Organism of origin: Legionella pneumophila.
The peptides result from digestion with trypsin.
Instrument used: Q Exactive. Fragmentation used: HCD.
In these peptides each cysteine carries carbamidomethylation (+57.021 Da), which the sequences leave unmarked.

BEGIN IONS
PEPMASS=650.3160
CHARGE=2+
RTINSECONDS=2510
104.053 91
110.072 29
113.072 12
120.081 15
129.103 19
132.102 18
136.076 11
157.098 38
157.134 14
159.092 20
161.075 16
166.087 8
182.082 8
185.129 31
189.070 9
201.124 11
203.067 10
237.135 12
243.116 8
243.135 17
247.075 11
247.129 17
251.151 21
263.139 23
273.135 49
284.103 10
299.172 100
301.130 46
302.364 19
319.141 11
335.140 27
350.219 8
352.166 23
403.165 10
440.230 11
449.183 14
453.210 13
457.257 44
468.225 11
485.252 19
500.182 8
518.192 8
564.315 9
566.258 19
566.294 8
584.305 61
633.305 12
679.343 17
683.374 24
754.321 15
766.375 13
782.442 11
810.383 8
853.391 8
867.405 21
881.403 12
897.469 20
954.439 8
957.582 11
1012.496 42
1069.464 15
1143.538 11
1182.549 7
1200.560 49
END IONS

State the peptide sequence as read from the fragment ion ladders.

For the precursor at m/z 650.3160 in charge state 2+, the neutral mass is 1298.617 Da.

y ladder (C-terminus first), start = water + proton (19.018):
y1 132.102: +113.084 = L/I
y2 247.129: +115.027 = D
y ion 584.305: +337.176 = a gap (residues unknown)
y ion 683.374: +99.069 = V
y ion 782.442: +99.068 = V
y ion 897.469: +115.027 = D
y ion 1012.496: +115.027 = D
y ion 1143.538: +131.042 = M
y ion 1200.560: +57.022 = G
Remainder from the last y ion to MH+: 99.06 = V

Series: b; read from: N-terminus; start: a proton (1.007):
b ion 157.098: +156.091 = a gap that fits R, or G + V (order open)
b ion 403.165: +246.067 = a gap that fits D + M (order open)
b ion 518.192: +115.027 = D
b ion 853.391: +335.199 = a gap (residues unknown)

b 853.391 plus y 584.305 differs from the neutral mass plus two protons by 137.06 = H
b 853.391 plus y 247.129 differs from the neutral mass plus two protons by 200.11 = a gap that fits L/I + S, or T + V (order open)

What the steps support is VGMDDVVH<200.11>DL; they leave the rest open. L is written for L/I.

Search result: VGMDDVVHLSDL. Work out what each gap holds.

The gap of 200.11 is LS, calculated 200.116.
Peptide mass: 1298.618 Da (calculated).

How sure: confident, 99%
Peak assignments:
132.10: y1 +L
247.13: y2 +D
584.31: y5 +HLS
683.37: y6 +V
782.44: y7 +V
897.47: y8 +D
1012.50: y9 +D
1143.54: y10 +M
1200.56: y11 +G
157.10: b2 +VG
403.17: b4 +MD
518.19: b5 +D
853.39: b8 +VVH
566.29: y5-H2O
440.23: y8-H2O++
1182.55: y11-H2O
500.18: b5-H2O
129.10: a2
350.22: VHL internal
453.21: HLSD internal
104.05: imm. M
110.07: imm. H